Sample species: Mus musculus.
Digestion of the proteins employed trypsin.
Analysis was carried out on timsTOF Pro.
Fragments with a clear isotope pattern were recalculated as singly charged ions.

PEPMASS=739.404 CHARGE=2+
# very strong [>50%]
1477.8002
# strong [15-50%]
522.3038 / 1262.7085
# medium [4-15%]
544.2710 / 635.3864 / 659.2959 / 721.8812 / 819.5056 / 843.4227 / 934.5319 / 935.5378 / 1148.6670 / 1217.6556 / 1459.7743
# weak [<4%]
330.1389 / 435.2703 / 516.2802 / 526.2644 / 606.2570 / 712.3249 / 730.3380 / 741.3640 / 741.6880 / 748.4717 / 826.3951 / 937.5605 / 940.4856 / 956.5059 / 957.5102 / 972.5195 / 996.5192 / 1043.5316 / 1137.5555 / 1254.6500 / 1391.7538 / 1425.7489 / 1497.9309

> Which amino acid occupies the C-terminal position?
Arginine, symbol R.

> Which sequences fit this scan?
SQNK[+86.0368]DALISFLR (highly likely)

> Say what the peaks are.
435.2703 (y3) | 522.3038 (y4) | 635.3864 (y5) | 748.4717 (y6) | 819.5056 (y7) | 934.5319 (y8) | 1148.6670 (y9) | 1262.7085 (y10) | 330.1389 (b3) | 544.2710 (b4) | 659.2959 (b5) | 730.3380 (b6) | 843.4227 (b7) | 956.5059 (b8) | 1043.5316 (b9) | 526.2644 (b4-H2O) | 712.3249 (b6-H2O) | 826.3951 (b7-NH3) | 516.2802 (a4) | 1477.8002 (parent)

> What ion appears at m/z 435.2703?
The ion y3 gives the peak at m/z 435.2703; it corresponds to the last 3 residues (FLR), charge 1+.

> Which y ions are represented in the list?
y3, y4, y5, y6, y7, y8, y9 and y10.

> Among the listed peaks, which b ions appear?
b3, b4, b5, b6, b7, b8 and b9.